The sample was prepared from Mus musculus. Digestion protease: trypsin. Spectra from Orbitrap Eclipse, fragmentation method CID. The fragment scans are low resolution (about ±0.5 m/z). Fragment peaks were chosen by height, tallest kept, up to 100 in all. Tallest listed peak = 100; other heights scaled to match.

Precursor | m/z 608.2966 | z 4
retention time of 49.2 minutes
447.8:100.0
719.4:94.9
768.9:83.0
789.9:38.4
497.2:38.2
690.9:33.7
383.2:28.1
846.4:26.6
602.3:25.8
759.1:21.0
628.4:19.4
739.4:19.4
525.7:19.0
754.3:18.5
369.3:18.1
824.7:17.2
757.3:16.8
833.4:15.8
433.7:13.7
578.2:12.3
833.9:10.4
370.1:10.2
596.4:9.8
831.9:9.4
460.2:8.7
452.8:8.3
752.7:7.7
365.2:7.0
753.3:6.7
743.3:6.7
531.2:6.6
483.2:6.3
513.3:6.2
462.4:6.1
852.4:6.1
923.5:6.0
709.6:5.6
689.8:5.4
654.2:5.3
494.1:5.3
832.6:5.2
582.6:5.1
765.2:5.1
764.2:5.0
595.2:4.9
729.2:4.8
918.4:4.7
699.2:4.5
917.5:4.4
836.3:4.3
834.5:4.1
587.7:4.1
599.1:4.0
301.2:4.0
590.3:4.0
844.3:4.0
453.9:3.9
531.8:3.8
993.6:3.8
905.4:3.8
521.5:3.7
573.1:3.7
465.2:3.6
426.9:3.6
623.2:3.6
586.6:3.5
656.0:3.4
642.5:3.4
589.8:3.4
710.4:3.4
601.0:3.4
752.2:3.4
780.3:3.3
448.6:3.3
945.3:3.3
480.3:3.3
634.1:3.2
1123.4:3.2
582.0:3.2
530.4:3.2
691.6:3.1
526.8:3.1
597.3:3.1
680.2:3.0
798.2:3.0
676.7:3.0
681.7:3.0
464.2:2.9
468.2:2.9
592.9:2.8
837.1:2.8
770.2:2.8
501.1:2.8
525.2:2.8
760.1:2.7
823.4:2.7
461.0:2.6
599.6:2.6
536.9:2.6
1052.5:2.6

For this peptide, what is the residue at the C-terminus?
Arginine, written R.

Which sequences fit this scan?
(tmtpro)-YC(cam)HEVGPC(cam)AEALHAQVER
Reliability: confident, 99%

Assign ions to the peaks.
| m/z | ion |
|---|---|
| 602.3 | y5+ |
| 739.4 | y6+ |
| 852.4 | y7+ |
| 923.5 | y8+ |
| 1052.5 | y9+ |
| 690.9 | y12++ |
| 719.4 | y13++ |
| 768.9 | y14++ |
| 833.4 | y15++ |
| 628.4 | b2+ |
| 383.2 | b3++ |
| 447.8 | b4++ |
| 993.6 | b5+ |
| 497.2 | b5++ |
| 525.7 | b6++ |
| 754.3 | b10++ |
| 789.9 | b11++ |
| 846.4 | b12++ |
| 824.7 | y15-H2O++ |